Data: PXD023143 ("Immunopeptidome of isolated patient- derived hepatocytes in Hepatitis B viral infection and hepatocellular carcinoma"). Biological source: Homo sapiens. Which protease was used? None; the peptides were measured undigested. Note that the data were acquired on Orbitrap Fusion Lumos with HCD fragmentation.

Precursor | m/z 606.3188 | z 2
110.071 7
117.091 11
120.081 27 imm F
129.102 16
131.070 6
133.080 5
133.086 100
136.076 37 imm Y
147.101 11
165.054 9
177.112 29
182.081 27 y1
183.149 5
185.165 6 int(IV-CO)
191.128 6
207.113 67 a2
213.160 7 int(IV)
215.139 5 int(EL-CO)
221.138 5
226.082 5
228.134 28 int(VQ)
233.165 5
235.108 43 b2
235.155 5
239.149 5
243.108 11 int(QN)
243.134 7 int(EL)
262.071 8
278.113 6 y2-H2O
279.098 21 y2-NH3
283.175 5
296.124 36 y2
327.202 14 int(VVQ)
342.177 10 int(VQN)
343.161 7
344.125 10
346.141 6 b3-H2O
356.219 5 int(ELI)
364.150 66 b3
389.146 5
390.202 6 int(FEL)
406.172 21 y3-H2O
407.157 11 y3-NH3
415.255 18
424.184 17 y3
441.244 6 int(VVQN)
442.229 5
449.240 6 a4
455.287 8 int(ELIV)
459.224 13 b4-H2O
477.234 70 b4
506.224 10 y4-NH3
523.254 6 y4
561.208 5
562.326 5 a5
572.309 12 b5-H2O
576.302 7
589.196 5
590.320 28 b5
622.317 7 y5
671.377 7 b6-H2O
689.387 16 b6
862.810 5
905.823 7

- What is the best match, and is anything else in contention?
  SFELIVVQNY
Conf.: very strong

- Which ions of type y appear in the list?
  y1, y2, y3, y4 and y5.

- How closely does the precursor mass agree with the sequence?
  A theoretical m/z of 606.3190 puts the error at -0.3 ppm.